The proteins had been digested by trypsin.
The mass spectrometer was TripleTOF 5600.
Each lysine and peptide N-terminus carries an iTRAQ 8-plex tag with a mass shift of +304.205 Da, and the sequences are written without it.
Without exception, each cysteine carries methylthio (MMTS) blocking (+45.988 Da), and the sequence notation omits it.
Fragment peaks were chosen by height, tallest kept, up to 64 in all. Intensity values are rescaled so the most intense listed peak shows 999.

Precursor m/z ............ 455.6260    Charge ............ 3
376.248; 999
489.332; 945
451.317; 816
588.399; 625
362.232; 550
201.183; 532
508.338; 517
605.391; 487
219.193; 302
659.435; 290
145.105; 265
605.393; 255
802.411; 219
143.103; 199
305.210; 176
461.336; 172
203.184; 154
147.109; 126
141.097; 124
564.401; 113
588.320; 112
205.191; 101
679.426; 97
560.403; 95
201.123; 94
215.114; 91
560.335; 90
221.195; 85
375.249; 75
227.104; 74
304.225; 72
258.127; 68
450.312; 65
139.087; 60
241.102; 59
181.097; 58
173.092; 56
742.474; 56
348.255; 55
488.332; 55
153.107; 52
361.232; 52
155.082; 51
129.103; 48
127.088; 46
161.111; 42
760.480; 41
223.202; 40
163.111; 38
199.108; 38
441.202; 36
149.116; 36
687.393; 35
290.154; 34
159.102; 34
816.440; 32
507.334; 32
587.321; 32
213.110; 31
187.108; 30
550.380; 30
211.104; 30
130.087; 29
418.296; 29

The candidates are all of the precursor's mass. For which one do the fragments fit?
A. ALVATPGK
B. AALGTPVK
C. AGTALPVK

A fits best.

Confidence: 99%
Ions assigned: 127.088 = internal-PG-CO | 155.082 = internal-PG | 173.092 = internal-AT | 181.097 = internal-TP-H2O | 199.108 = internal-TP | 305.210 = tag ion | 348.255 = a1 | 376.248 = b1 | 451.317 = y1 | 461.336 = a2 | 489.332 = b2 | 508.338 = y2 | 560.403 = a3 | 588.399 = b3 | 605.393 = y3 | 659.435 = b4 | 742.474 = b5-H2O | 760.480 = b5